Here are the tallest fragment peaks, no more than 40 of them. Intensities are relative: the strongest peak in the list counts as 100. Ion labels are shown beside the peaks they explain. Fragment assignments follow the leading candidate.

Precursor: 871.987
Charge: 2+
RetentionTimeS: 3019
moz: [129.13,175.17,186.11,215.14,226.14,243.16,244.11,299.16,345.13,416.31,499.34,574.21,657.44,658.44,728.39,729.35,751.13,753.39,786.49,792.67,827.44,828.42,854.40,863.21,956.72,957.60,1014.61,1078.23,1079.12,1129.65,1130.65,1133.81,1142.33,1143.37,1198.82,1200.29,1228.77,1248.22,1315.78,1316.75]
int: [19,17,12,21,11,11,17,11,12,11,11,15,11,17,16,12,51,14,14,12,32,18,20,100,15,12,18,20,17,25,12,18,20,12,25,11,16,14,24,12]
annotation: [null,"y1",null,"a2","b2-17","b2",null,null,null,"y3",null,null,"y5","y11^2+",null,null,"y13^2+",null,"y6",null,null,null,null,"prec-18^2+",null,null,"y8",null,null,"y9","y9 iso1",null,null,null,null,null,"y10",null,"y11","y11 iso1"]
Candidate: EIGQSVDEVEKLIKR - firm
Intensity explained: 49%
Source protein: Spectrin beta chain, non-erythrocytic 1 (Sptbn1, Q62261)
Protein's organism: Mus musculus

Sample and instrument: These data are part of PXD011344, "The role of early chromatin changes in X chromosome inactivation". The biological material was derived from Mus musculus. Sample conditions: strain: TX1072 female embryonic stem cell line or derived clone; material: embryonic stem cell nuclear extract; extract: anti-FLAG immunoprecipitation, on-bead digest. Digestion was done with trypsin. The instrument was Orbitrap Fusion, and the fragmentation method was HCD. The fragment scans are low resolution (about ±0.5 m/z).